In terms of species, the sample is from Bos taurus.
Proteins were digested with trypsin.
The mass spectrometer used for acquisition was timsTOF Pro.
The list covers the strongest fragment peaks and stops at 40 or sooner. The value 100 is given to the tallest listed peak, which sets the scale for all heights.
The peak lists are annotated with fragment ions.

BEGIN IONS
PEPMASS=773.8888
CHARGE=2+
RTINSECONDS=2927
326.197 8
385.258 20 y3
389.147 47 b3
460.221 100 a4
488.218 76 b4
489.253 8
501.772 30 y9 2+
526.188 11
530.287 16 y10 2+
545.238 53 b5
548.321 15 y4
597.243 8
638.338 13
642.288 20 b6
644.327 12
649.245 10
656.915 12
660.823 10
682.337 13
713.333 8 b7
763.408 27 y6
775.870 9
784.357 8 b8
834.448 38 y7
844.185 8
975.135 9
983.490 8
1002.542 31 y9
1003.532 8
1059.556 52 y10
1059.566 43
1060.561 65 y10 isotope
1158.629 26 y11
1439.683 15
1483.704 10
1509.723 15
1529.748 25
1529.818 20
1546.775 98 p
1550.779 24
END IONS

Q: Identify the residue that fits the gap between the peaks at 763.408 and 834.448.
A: The gap is 71.040, which matches alanine (A), residue mass 71.037.

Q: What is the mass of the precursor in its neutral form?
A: 1545.763 Da, obtained as 2 × (m/z − 1.00728).

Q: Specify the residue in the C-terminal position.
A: Arginine (R).

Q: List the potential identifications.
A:
* [-17.0265]-QYNVGPAASQYPLR: almost certain

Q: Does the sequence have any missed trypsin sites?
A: No missed cleavages.